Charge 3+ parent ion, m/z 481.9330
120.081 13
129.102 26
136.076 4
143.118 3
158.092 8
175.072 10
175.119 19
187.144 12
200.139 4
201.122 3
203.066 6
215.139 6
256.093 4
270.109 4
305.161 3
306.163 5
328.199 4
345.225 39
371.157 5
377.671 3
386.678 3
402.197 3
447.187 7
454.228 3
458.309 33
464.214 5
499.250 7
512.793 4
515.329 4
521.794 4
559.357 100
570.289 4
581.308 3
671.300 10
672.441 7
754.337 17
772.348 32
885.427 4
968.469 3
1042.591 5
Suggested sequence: DSAKPGDTITLGIR 0.99
Chemical formula: C61H106N18O22; Theoretical neutral mass: 1442.7729 Da; Mass error: +2.9 ppm; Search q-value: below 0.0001; Source protein: Trypsin-like protein serine protease typically periplasmic contain C-terminal PDZ domain-like protein (Amuc_0670, B2UPX2); Position in protein: 340-353
Peak assignments: 158.09 -> y1-NH3 | 175.07 -> a2 | 175.12 -> y1 | 187.14 -> internal TI-CO | 200.14 -> internal AK | 203.07 -> b2 | 215.14 -> internal TI | 256.09 -> b3-H2O | 270.11 -> internal PGD | 328.20 -> y3-NH3 | 345.23 -> y3 | 371.16 -> internal PGDT | 377.67 -> b8-H2O^2 | 386.68 -> b8^2 | 402.20 -> b4 | 458.31 -> y4 | 499.25 -> b5 | 512.79 -> y10-H2O^2 | 521.79 -> y10^2 | 559.36 -> y5 | 671.30 -> b7 | 672.44 -> y6 | 754.34 -> b8-H2O | 772.35 -> b8 | 885.43 -> b9 | 968.47 -> b10-H2O | 1042.59 -> y10

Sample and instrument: Sample species: Akkermansia muciniphila ATCC BAA-835. Proteins were cut into peptides with trypsin. Instrument and fragmentation method: Orbitrap Exploris 480, HCD.